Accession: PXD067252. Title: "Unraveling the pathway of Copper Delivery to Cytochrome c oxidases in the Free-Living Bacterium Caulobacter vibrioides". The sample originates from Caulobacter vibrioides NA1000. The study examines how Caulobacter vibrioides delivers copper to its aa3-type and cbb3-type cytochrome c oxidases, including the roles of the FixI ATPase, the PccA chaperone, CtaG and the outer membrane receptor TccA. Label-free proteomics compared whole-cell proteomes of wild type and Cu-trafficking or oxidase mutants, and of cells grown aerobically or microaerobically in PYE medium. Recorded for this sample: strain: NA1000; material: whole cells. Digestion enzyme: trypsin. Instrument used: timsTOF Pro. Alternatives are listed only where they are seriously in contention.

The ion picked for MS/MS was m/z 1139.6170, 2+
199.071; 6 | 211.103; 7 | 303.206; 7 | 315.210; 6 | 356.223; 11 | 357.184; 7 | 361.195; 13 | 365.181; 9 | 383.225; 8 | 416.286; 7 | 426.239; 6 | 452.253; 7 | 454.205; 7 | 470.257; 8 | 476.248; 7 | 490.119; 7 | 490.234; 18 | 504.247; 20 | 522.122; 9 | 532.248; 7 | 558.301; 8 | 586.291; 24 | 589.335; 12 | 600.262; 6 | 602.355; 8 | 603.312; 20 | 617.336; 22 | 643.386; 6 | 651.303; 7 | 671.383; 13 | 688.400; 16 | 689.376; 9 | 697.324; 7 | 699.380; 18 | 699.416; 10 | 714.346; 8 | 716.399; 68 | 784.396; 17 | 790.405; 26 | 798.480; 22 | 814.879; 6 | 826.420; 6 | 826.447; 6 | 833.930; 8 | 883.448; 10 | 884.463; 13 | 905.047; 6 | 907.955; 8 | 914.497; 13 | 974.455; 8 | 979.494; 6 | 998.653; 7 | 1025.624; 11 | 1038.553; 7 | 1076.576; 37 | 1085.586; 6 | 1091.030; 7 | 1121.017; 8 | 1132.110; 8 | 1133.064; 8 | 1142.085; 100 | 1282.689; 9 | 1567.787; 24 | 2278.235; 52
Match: NLDEAGIVAIGAEVQPGDILVGK (confidence 90%)
Matched intensity: 14% | Bond coverage: 6 of 22 | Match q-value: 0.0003 | Source protein: DNA-directed RNA polymerase subunit beta (rpoB, B8GZW7) | Residues: 870-892 | Species: Caulobacter vibrioides | Measured neutral mass: 2277.219 Da | Order taken from the database: N1-G6, I7-A9, G11-Q15, P16-I19, V21-K23
Ion assignments: 303.206 y3; 416.286 y4; 600.262 b6; 798.480 y8; 883.448 b9; 979.494 b10-NH3; 1282.689 y13; 2278.235 p